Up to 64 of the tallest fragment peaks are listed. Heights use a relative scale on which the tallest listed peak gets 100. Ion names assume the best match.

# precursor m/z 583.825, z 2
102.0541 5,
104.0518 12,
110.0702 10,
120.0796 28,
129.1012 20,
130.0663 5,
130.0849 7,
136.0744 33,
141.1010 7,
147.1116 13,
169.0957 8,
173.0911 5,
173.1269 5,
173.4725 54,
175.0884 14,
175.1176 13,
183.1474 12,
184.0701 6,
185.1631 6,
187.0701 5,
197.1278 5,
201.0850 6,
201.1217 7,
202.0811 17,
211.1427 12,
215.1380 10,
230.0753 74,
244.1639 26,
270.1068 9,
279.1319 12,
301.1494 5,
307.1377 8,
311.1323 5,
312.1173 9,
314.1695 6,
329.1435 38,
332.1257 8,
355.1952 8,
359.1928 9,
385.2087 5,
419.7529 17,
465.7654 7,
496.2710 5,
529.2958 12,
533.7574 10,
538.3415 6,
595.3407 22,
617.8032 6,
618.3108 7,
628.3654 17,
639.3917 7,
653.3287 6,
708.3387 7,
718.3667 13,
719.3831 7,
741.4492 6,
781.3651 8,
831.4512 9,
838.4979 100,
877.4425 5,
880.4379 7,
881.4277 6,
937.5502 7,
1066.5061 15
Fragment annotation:
102.0541: imm(E)
129.1012: y(1)-H2O
130.0849: y(1)-NH3
147.1116: y(1)
183.1474: int. PL-CO
197.1278: int. VP
202.0811: a(2)
211.1427: int. PL
230.0753: b(2)
244.1639: y(2)
301.1494: a(3)
311.1323: b(3)-H2O
312.1173: b(3)-NH3
329.1435: b(3)
355.1952: y(3)-H2O
385.2087: int. VGVE
419.7529: y(8)(2+)
529.2958: y(5)
595.3407: int. PLVGVE
628.3654: y(6)
741.4492: y(7)
838.4979: y(8)
Rank 1: NDVPLVGVEPK
ID confidence: 0.99
Molecular formula: C52H87N13O17; Matched intensity: 51%; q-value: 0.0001; Protein: Desmocollin-2-like isoform X1 (ROHU_028176, A0A498MCX3); Location: 426-436; Organism: Labeo rohita; Precursor neutral mass: 1165.635 Da

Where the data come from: Origin (species): Labeo rohita. Sample details: material: intestine tissue; treatment: vehicle (PBS injection); time: 48 hours post infection. Protease for the digest: trypsin. Run on Orbitrap Fusion, fragmented with HCD.